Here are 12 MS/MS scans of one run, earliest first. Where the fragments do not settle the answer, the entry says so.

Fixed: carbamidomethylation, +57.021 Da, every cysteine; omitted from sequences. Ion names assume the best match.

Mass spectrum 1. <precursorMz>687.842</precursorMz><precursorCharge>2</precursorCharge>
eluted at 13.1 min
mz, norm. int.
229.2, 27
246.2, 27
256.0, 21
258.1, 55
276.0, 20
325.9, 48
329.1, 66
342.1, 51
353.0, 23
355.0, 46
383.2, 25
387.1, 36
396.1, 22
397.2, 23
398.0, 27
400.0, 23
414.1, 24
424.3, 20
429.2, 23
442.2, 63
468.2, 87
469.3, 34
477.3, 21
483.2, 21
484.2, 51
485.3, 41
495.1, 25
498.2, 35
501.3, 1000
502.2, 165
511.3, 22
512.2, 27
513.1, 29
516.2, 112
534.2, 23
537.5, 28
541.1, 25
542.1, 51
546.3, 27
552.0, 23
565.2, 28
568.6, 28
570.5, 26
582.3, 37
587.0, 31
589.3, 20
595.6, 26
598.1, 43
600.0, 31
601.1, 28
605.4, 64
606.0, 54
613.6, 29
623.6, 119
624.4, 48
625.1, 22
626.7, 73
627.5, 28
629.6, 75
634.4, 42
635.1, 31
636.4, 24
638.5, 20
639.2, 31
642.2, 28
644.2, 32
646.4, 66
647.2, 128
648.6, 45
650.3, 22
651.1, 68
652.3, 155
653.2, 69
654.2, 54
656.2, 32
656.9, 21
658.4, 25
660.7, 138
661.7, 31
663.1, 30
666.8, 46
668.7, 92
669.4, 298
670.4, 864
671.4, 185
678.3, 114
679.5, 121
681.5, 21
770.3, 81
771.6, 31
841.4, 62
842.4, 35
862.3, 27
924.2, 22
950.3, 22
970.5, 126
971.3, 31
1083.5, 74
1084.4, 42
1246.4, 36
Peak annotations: no ion series assigned
Likeliest peptide: unidentified

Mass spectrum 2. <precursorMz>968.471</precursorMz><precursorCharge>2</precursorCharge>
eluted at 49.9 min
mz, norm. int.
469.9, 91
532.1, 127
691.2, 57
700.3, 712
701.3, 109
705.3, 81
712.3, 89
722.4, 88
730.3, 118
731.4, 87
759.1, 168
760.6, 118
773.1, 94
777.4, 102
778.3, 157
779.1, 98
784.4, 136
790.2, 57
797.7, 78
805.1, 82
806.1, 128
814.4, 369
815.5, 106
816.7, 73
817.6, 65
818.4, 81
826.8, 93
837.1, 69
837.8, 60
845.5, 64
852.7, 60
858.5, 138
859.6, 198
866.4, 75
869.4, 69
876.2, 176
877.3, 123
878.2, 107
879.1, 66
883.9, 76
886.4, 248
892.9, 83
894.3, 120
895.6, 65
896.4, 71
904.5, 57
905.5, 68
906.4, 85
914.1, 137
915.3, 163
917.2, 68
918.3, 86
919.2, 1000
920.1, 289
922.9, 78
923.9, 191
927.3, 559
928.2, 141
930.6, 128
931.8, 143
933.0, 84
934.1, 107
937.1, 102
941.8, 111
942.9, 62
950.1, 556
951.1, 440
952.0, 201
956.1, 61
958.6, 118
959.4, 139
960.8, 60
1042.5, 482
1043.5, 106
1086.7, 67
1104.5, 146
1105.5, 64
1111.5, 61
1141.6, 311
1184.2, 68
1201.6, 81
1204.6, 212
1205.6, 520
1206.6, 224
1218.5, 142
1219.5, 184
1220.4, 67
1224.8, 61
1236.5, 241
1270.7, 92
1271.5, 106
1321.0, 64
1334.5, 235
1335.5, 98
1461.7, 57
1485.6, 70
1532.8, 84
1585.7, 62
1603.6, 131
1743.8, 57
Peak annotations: 532.1 = y6, 700.3 = y8, 814.4 = y9, 927.3 = y10, 1042.5 = y11, 1141.6 = y12, 1270.7 = y13, 1485.6 = y15, 894.3 = b8, 1236.5 = b11, 1461.7 = b14, 1532.8 = b15, 1603.6 = b16, 777.4 = b7-H2O, 778.3 = b7-NH3, 1104.5 = b10-H2O, 1218.5 = b11-H2O, 1219.5 = b11-NH3, 1585.7 = b16-H2O, 1743.8 = b18-H2O, 866.4 = a8, 959.4 = prec-H2O²⁺, 701.3 = y8 M+1, 779.1 = b7-NH3 M+1, 815.5 = y9 M+1, 928.2 = y10 M+1, 1043.5 = y11 M+1, 1220.4 = b11-NH3 M+1
Likeliest peptide: SVTYNTEVDLNPAGAAGTR
Chance of being right: 99%
Explained intensity: 34%
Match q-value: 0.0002

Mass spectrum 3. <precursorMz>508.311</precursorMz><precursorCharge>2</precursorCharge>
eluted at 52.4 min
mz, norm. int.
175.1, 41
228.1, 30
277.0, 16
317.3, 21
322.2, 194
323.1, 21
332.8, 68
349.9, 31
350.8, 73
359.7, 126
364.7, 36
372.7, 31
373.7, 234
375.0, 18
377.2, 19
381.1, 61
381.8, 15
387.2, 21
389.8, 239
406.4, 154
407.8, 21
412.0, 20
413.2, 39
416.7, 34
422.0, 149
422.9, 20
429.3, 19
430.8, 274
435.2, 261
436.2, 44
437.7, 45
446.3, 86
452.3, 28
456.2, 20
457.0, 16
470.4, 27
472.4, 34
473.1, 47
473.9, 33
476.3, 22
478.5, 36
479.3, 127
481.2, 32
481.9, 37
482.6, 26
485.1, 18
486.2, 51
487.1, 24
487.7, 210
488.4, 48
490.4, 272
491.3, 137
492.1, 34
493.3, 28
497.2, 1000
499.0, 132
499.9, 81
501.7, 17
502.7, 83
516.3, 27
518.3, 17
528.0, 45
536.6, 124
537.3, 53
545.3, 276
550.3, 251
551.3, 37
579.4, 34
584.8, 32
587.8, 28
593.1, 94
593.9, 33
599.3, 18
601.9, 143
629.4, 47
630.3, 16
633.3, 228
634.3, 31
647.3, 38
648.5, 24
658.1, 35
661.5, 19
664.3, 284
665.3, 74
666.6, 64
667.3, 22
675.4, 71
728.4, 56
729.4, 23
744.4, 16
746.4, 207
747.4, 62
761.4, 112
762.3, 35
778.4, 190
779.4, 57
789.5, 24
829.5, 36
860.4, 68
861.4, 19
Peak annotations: 175.1 = y1, 516.3 = y4, 829.5 = y7
Likeliest peptide: VSTVLEVLR
Chance of being right: 90%
Explained intensity: 1%
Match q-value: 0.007

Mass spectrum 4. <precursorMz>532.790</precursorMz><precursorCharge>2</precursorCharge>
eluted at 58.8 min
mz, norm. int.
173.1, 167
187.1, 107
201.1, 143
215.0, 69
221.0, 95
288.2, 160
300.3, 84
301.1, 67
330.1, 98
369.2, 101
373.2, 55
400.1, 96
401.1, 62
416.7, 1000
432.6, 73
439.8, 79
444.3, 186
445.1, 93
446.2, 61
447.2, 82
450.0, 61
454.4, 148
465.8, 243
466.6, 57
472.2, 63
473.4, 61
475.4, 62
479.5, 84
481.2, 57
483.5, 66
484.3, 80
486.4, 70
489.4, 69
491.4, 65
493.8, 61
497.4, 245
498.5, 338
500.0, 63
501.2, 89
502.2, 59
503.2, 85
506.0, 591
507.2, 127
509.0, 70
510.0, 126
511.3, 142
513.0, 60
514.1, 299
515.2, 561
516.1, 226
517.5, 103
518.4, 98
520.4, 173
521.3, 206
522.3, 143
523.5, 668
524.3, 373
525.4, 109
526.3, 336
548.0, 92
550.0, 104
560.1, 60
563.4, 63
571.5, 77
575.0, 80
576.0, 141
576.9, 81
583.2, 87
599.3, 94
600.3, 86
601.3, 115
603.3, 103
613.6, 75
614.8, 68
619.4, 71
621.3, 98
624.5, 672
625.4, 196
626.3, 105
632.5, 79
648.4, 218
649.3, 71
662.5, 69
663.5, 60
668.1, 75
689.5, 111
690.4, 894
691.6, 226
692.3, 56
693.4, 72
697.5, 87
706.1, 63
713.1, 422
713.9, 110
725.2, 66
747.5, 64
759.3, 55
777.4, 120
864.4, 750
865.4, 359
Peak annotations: 444.3 = y4, 515.2 = y5, 662.5 = y6, 864.4 = y8, 201.1 = b2, 550.0 = b5, 621.3 = b6, 369.2 = y3-H2O, 603.3 = b6-H2O, 173.1 = a2, 288.2 = y2 or b3, 777.4 = y7 or b8, 523.5 = prec-H2O²⁺, 516.1 = y5 M+1, 865.4 = y8 M+1
Likeliest peptide: SISDFAGVLR
Chance of being right: 99%
Explained intensity: 24%
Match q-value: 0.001

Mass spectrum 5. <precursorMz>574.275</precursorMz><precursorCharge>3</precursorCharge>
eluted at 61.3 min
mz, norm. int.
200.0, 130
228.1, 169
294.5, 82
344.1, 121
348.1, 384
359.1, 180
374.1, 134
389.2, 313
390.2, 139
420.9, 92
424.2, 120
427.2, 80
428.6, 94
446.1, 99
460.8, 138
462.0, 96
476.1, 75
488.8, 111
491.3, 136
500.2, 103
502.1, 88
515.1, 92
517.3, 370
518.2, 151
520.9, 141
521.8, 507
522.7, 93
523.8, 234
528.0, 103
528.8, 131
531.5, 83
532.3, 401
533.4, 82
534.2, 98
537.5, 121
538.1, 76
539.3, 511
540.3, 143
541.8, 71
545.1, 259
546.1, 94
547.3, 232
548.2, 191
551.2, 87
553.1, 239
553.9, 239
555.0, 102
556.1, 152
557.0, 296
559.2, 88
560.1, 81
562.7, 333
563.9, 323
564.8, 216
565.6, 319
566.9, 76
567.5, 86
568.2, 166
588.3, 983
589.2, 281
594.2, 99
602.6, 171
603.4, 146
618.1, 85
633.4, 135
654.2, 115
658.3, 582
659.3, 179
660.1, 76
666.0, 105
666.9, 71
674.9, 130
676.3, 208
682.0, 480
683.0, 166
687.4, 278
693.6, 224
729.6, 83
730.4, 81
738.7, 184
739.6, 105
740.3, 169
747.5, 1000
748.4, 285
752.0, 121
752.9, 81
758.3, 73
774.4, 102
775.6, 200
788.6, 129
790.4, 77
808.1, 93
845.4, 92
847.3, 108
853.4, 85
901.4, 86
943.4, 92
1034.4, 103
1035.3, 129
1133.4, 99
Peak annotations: 389.2 = y3, 517.3 = y4, 588.3 = y5, 687.4 = y6, 847.3 = y7, 424.2 = y7²⁺, 488.8 = y8²⁺, 532.3 = y9²⁺, 682.0 = y11²⁺, 747.5 = y12²⁺, 228.1 = b2, 359.1 = b3, 658.3 = b5, 1034.4 = b8, 1133.4 = b9, 567.5 = b9²⁺, 500.2 = y4-NH3, 518.2 = y4 M+1, 589.2 = y5 M+1, 659.3 = b5 M+1
Likeliest peptide: NLMWISECVAQNQK
Chance of being right: 99%
Explained intensity: 34%
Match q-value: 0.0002

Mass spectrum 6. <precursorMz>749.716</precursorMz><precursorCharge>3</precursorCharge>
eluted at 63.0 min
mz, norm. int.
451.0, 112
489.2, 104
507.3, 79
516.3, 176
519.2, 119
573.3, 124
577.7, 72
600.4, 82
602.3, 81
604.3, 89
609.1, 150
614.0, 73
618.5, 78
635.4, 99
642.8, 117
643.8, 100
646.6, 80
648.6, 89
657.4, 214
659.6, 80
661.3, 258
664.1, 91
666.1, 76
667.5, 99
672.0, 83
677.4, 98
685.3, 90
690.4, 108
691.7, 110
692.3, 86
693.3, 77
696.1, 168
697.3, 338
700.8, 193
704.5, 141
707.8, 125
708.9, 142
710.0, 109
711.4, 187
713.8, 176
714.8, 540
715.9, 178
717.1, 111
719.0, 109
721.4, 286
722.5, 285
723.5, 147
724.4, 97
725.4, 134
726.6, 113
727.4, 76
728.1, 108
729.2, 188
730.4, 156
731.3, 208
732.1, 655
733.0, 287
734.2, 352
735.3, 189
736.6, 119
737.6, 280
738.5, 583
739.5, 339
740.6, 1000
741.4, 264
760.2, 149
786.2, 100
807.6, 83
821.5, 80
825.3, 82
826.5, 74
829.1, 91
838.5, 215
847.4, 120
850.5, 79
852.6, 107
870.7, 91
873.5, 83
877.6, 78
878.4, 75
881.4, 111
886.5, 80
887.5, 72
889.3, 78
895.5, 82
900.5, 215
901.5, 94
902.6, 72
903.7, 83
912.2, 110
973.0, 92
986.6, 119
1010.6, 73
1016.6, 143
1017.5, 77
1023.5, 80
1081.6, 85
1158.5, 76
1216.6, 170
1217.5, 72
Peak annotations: 519.2 = y5, 677.4 = y7, 734.2 = y8, 847.4 = y9, 729.2 = b6, 657.4 = b12²⁺, 700.8 = b13²⁺, 973.0 = b19²⁺, 609.1 = b11²⁺ or y13²⁺, 1216.6 = b11 or y13, 735.3 = y8 M+1
Likeliest peptide: LLNFQLSNTANPSLGSASEAGR
Chance of being right: 90%
Explained intensity: 12%
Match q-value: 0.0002

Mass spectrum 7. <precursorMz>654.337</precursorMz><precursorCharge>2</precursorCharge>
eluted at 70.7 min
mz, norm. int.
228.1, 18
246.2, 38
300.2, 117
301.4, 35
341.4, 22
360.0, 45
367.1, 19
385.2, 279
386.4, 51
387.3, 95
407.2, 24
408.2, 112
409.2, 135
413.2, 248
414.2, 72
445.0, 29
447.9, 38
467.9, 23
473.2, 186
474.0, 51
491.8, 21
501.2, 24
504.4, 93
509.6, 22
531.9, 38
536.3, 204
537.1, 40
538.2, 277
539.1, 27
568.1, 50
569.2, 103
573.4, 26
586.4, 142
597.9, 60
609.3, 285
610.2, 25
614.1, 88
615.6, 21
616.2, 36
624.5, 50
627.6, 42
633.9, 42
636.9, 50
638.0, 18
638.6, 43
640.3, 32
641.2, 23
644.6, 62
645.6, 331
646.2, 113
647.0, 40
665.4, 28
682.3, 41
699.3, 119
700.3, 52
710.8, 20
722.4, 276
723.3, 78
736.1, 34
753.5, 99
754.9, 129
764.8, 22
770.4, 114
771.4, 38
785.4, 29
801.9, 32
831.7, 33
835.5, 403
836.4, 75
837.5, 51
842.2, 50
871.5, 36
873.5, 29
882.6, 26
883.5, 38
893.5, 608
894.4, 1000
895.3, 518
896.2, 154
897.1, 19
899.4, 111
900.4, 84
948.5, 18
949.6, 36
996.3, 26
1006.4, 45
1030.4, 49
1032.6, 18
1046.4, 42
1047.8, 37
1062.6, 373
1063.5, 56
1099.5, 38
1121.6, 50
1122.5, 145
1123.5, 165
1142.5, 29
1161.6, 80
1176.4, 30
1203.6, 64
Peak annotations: 409.2 = y3, 538.2 = y4, 609.3 = y5, 722.4 = y6, 835.5 = y7, 948.5 = y8, 1062.6 = y9, 246.2 = b2, 473.2 = b4, 586.4 = b5, 699.3 = b6, 770.4 = b7, 899.4 = b8, 1046.4 = b9, 1161.6 = b10, 228.1 = b2-H2O, 569.2 = b5-NH3, 682.3 = b6-NH3, 645.6 = prec-H2O²⁺, 474.0 = b4 M+1, 539.1 = y4 M+1, 610.2 = y5 M+1, 700.3 = b6 M+1, 723.3 = y6 M+1, 771.4 = b7 M+1, 836.4 = y7 M+1, 1063.5 = y9 M+1
Likeliest peptide: NMNLLLAEFDK
Chance of being right: 99%
Explained intensity: 36%
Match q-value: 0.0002

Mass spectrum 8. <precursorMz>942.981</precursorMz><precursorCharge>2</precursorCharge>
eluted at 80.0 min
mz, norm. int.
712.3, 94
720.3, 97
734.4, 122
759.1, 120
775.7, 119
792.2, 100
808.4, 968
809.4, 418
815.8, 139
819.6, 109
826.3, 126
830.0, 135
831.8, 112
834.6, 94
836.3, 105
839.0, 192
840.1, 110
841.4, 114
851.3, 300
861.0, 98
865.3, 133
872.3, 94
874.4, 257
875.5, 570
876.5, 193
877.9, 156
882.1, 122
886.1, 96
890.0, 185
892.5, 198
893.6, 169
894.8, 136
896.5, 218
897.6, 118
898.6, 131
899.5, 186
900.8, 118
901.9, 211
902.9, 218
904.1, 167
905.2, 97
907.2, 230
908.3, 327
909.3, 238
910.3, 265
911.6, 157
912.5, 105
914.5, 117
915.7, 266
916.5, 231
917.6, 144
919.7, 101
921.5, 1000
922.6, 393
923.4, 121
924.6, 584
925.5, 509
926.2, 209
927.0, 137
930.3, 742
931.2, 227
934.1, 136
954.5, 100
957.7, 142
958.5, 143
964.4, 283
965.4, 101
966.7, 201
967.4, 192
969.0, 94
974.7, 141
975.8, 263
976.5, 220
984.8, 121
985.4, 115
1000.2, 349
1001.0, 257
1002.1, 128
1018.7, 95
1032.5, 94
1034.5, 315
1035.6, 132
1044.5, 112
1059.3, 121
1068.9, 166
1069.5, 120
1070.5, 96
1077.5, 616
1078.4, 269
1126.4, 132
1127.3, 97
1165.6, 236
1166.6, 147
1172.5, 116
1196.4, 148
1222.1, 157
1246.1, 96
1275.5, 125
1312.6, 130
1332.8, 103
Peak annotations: 808.4 = y8, 921.5 = y9, 1034.5 = y10, 1165.6 = y11, 1312.6 = y12, 720.3 = b6, 851.3 = b7, 964.4 = b8, 1077.5 = b9, 934.1 = prec-H2O²⁺, 809.4 = y8 M+1, 922.6 = y9 M+1, 965.4 = b8 M+1, 1035.6 = y10 M+1, 1078.4 = b9 M+1, 1166.6 = y11 M+1
Likeliest peptide: LAMQEFMILPTGATSFK
Chance of being right: 99%
Explained intensity: 27%
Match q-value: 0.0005

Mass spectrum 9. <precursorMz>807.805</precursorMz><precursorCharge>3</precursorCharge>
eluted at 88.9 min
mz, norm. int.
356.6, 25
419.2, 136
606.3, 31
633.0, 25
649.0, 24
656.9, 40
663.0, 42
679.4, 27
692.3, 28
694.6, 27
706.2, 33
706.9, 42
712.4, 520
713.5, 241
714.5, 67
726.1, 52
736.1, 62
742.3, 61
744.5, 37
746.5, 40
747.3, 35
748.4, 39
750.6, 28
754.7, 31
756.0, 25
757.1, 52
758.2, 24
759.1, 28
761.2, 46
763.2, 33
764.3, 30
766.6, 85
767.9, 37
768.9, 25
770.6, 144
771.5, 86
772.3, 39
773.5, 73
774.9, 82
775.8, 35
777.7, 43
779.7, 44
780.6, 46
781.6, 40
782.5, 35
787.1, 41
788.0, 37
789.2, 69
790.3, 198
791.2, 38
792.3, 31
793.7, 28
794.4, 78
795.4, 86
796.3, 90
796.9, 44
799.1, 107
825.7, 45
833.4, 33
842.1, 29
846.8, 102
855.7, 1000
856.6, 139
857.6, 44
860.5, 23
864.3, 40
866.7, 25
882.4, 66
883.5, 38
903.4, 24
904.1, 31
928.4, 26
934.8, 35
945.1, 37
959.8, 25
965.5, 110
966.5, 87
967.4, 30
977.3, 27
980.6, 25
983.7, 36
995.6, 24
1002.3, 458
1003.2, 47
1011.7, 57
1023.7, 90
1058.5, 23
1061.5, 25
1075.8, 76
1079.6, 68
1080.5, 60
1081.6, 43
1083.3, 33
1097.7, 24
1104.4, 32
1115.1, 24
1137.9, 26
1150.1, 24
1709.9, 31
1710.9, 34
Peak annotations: 419.2 = y3, 712.4 = y6, 882.4 = y8, 656.9 = b12²⁺, 770.6 = b14²⁺, 799.1 = b15²⁺, 1709.9 = b16, 855.7 = b16²⁺, 904.1 = b17²⁺, 1002.3 = b19²⁺, 1075.8 = b20²⁺, 846.8 = b16-H2O²⁺, 790.3 = b15-H2O²⁺ or b15-NH3²⁺, 713.5 = y6 M+1, 883.5 = y8 M+1, 1710.9 = b16 M+1
Likeliest peptide: RIPGVGLLYTELVQGIPPVFPR
Chance of being right: 90%
Explained intensity: 47%
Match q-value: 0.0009

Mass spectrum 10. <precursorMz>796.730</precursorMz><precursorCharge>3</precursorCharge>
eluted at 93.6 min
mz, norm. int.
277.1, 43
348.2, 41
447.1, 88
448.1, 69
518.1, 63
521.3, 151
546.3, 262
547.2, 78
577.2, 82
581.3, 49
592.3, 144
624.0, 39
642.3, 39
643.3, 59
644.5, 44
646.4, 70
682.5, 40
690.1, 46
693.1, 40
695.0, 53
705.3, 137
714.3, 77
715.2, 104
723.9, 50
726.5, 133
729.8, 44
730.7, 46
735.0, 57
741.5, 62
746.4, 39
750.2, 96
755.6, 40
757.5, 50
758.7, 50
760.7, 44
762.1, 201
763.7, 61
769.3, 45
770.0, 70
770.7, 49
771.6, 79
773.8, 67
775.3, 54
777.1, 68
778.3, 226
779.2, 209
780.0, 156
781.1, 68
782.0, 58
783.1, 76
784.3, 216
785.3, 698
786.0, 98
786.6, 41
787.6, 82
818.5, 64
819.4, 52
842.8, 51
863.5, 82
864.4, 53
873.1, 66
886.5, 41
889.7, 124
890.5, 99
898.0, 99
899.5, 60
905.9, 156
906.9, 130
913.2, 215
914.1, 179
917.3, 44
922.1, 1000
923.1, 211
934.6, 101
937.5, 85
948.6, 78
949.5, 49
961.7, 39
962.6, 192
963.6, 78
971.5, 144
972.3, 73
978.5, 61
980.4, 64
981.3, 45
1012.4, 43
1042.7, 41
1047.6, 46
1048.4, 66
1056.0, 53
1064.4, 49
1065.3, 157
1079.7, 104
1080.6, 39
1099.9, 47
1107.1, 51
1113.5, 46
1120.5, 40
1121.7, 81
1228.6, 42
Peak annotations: 521.3 = y4, 592.3 = y5, 705.3 = y6, 863.5 = y8, 978.5 = y9, 1079.7 = y10, 726.5 = y14²⁺, 922.1 = y17²⁺, 971.5 = y18²⁺, 277.1 = b2, 348.2 = b3, 447.1 = b4, 546.3 = b5, 643.3 = b6, 937.5 = b8, 934.6 = b18²⁺, 1065.3 = b20²⁺, 1121.7 = b21²⁺, 962.6 = y18-H2O²⁺, 547.2 = b5 M+1, 1080.6 = y10 M+1
Likeliest peptide: FEAVVPFM[Oxidation]GESVTDGTLANFLK
Chance of being right: 99%
Explained intensity: 33%
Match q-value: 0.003

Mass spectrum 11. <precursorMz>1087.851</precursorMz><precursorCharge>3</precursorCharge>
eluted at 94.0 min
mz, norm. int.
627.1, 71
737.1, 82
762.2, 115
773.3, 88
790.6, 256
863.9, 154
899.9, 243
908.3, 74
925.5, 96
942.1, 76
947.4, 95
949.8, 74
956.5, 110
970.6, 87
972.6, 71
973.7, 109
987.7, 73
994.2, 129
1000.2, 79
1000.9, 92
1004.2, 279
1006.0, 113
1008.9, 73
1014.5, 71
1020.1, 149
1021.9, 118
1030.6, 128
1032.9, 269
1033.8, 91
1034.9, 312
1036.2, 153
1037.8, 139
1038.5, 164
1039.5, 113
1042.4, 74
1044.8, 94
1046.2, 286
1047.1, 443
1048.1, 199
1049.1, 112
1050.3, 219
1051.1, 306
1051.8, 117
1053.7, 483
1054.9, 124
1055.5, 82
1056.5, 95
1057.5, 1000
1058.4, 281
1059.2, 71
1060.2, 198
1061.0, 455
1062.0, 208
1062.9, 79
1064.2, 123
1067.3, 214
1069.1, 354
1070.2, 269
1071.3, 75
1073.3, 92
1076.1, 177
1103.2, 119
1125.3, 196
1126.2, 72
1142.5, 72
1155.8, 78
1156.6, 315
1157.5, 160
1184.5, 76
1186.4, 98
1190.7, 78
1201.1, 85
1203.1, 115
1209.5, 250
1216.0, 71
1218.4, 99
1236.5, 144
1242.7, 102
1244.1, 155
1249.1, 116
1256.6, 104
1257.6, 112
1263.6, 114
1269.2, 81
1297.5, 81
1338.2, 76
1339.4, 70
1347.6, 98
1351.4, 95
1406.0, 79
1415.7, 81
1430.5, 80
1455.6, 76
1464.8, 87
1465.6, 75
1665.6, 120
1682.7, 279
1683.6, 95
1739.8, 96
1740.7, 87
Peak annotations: 627.1 = y5, 1057.5 = y9, 1156.6 = y10, 762.2 = y14²⁺, 790.6 = y15²⁺, 863.9 = y16²⁺, 899.9 = y17²⁺, 956.5 = y18²⁺, 1020.1 = y19²⁺, 1464.8 = b12, 1682.7 = b14, 1739.8 = b15, 1004.2 = b18²⁺, 1053.7 = b19²⁺, 1103.2 = b20²⁺, 1236.5 = b23²⁺, 1142.5 = b21-H2O²⁺, 1058.4 = y9 M+1, 1157.5 = y10 M+1, 1465.6 = b12 M+1, 1683.6 = b14 M+1, 1740.7 = b15 M+1
Likeliest peptide: NVDNFFNENEQLAFGPGLVVPGIYYSDDK
Chance of being right: 90%
Explained intensity: 31%
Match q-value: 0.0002

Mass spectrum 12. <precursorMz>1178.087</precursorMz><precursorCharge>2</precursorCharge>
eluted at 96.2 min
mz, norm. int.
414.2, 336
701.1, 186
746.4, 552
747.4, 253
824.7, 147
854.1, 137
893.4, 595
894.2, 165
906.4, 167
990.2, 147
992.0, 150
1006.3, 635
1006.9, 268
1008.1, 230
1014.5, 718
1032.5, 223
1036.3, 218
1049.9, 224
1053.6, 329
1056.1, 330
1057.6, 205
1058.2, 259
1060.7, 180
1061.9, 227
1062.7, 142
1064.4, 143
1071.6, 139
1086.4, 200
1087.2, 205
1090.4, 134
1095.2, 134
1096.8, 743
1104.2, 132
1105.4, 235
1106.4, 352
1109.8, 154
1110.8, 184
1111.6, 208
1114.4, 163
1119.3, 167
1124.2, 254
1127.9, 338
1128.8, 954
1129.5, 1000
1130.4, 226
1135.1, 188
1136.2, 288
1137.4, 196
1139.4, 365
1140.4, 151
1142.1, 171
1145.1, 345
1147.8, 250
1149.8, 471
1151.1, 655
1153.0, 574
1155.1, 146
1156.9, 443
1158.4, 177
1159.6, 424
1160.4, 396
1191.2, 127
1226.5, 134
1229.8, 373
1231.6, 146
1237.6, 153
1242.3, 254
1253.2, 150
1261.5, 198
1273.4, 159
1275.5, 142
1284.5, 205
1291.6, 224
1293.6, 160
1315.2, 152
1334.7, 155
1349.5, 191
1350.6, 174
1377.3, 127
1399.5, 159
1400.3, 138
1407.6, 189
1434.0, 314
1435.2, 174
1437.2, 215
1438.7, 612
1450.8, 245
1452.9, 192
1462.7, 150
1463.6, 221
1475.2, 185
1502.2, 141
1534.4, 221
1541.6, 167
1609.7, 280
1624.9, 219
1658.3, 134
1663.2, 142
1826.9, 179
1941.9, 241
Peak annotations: 414.2 = y4, 746.4 = y8, 893.4 = y9, 1006.3 = y10, 1291.6 = y12, 1438.7 = y13, 1624.9 = y15, 1826.9 = y17, 1057.6 = y20²⁺, 1064.4 = b10, 1349.5 = b12, 1462.7 = b13, 1609.7 = b14, 1941.9 = b18, 1036.3 = a10, 747.4 = y8 M+1, 1350.6 = b12 M+1
Likeliest peptide: LQAESDSGEFWVLFGGFAPIGK
Chance of being right: 90%
Explained intensity: 20%
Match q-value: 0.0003

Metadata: Digestion was done with trypsin. Peptide fragmentation: CID. Fragments were measured at unit resolution, so match them within 0.5 m/z.